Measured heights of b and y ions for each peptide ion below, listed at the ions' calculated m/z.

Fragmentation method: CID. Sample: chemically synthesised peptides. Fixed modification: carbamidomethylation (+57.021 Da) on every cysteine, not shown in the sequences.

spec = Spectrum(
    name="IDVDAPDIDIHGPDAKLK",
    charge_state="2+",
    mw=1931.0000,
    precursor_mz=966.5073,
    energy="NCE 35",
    productMz=[388.292,443.214,459.329,514.251,574.356,603.846,611.304,661.359,671.409,709.886,726.330,728.430,737.346,745.404,802.918,836.912,839.415,852.452,865.489,893.455,909.965,954.441,978.573,1067.526,1093.600,1204.584,1206.684,1261.606,1321.711,1418.764,1473.686,1489.801,1544.723,1604.828,1672.818],
    int=[2,6,28,10,2,2,3,3,12,32,11,40,4,100,19,4,8,93,39,25,7,16,48,6,23,35,32,11,6,66,37,6,4,4,5],
    annotation=["y3+","b4+","y4+","b5+","y5+","y11++","b6+","y12++","y6+","y13++","b7+","y7+","b14++","y14++","y15++","b16++","b8+","y16++","y8+","b17++","y17++","b9+","y9+","b10+","y10+","b11+","y11+","b12+","y12+","y13+","b14+","y14+","b15+","y15+","b16+"]
)

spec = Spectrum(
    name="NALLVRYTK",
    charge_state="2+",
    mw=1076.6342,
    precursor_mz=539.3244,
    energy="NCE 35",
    productMz=[186.087,248.160,284.166,299.171,333.700,334.216,390.242,411.224,412.255,415.748,446.784,466.272,482.303,511.324,567.325,666.393,667.425,779.477,830.488,892.561,931.536,963.599],
    int=[10,5,4,59,3,1,20,10,19,5,89,8,34,23,25,83,37,100,13,43,26,1],
    annotation=["b2+","y2+","y4++","b3+","y5++","b6++","y6++","y3+","b4+","b7++","y7++","b8++","y8++","b5+","y4+","y5+","b6+","y6+","b7+","y7+","b8+","y8+"]
)

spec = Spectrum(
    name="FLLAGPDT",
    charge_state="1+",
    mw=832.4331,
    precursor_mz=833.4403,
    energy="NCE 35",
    productMz=[261.160,332.145,374.244,389.167,445.281,460.204,502.302,573.288,599.355,686.372,714.382],
    int=[7,48,13,81,16,70,44,100,5,2,59],
    annotation=["b2+","y3+","b3+","y4+","b4+","y5+","b5+","y6+","b6+","y7+","b7+"]
)

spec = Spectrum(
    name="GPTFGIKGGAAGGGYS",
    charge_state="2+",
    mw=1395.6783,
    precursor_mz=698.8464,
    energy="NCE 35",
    productMz=[256.129,269.113,326.135,383.156,403.198,440.178,460.219,479.261,497.751,511.215,536.283,564.793,571.285,573.303,582.252,621.809,639.273,646.325,670.336,701.398,758.420,815.441,824.390,886.478,937.474,957.515,994.495,1014.537,1071.558,1128.580,1141.564,1242.611],
    int=[7,13,3,4,8,17,8,1,2,26,2,13,3,75,10,6,6,100,12,2,8,15,87,45,28,73,70,26,22,47,24,7],
    annotation=["b3+","y2+","y3+","y4+","b4+","y5+","b5+","b11++","y12++","y6+","b13++","b14++","y13++","b6+","y7+","y14++","y8+","b15++","y15++","b7+","b8+","b9+","y10+","b10+","y11+","b11+","y12+","b12+","b13+","b14+","y13+","y14+"]
)

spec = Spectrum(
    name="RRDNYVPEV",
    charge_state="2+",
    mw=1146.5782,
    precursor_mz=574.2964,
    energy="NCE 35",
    productMz=[247.129,271.643,313.210,344.182,353.175,402.709,428.236,443.250,451.236,515.757,542.279,705.343,804.411],
    int=[2,6,8,73,17,54,13,8,12,100,6,6,35],
    annotation=["y2+","b4++","b2+","y3+","b5++","b6++","b3+","y4+","b7++","b8++","b4+","b5+","b6+"]
)